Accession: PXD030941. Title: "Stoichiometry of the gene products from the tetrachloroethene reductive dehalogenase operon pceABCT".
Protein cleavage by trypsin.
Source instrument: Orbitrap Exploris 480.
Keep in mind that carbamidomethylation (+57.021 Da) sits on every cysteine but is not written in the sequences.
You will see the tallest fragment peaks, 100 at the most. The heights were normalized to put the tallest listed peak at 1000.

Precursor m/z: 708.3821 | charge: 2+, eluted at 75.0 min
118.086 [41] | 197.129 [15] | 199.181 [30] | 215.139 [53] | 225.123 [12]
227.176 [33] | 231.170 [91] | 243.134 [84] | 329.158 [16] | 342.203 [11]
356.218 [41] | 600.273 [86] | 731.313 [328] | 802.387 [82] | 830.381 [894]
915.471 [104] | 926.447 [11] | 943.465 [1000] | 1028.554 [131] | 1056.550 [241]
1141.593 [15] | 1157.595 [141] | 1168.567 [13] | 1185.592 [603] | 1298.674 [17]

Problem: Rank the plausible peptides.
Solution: {"RGDAAEMVLIELV": "very strong, 99%"}

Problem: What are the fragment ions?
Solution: y1 at 118.086; y2 at 231.170; b3 at 329.158; b6 at 600.273; b7 at 731.313; b8 at 830.381; b9 at 943.465; b10 at 1056.550; b11 at 1185.592; b12 at 1298.674; y3-H2O at 342.203; b9-NH3 at 926.447; b11-NH3 at 1168.567; a8 at 802.387; a9 at 915.471; a10 at 1028.554; a11 at 1157.595; int LI-CO at 199.181; int IE-CO at 215.139; int IE-H2O at 225.123; int LI at 227.176; int IE at 243.134; int LIE at 356.218

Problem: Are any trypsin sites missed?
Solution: Missed cleavages: 1; C-terminal to R1.

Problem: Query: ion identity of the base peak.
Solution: The peak at m/z 943.465 is b9: the first 9 residues (RGDAAEMVL), charge 1+.

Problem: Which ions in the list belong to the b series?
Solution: b3, b6, b7, b8, b9, b10, b11 and b12.

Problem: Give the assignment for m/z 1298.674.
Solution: For m/z 1298.674, the assignment is b12: the first 12 residues (RGDAAEMVLIEL), charge 1+.